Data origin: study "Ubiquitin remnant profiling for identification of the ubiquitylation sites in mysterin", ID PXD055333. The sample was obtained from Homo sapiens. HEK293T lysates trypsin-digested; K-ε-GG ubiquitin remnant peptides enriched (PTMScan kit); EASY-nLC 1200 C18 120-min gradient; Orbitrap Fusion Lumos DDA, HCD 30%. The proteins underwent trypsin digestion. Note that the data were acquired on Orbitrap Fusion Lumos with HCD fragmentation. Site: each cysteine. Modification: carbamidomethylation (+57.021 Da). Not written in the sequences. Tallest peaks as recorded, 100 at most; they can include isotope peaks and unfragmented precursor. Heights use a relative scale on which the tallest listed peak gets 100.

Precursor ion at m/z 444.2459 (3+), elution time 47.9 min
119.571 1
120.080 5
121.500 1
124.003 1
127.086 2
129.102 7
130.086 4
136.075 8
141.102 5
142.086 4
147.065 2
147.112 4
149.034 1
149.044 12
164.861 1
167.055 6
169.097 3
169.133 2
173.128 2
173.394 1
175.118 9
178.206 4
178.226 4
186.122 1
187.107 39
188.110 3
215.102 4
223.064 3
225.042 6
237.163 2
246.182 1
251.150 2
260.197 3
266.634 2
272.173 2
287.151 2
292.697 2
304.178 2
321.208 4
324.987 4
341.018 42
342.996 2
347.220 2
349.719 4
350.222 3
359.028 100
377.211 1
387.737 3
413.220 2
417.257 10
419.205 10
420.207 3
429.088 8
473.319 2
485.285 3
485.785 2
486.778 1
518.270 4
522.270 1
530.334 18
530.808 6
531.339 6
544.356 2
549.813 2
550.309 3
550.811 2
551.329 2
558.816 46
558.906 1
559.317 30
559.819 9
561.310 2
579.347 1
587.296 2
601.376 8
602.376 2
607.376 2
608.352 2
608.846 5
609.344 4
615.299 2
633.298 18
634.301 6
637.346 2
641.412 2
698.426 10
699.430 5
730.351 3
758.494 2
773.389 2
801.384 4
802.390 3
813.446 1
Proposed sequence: DVFRDPALK(+114.04)R
Confidence: 0.99
PTMs: a diglycine remnant of ubiquitin on K9
Calculated mass: 1329.7153 Da
Precursor mass error: +0.4 ppm
Intensity explained: 47%
Protein match: Large ribosomal subunit protein eL27 (RPL27, P61353)
Protein positions: 99-108
Protein's organism: Homo sapiens
Measured neutral mass: 1329.716 Da
Residues whose order the peaks leave open: none
Matched peaks:
175.12 → y1+
417.26 → y2+
530.33 → y3+
601.38 → y4+
698.43 → y5+
349.72 → y5++
813.45 → y6+
485.29 → y7++
558.82 → y8++
608.35 → y9++
215.10 → b2+
518.27 → b4+
633.30 → b5+
730.35 → b6+
801.38 → b7+
549.81 → y8-H2O++
550.31 → y8-NH3++
187.11 → a2+
773.39 → a7+
419.21 → internal FRD
120.08 → imm F
188.11 → a2+ 13C
350.22 → y5++ 13C
420.21 → internal FRD 13C
485.79 → y7++ 13C
531.34 → y3+ 13C
550.81 → y8-NH3++ 13C
559.32 → y8++ 13C
559.82 → y8++ 13C2
602.38 → y4+ 13C
634.30 → b5+ 13C
699.43 → y5+ 13C
802.39 → b7+ 13C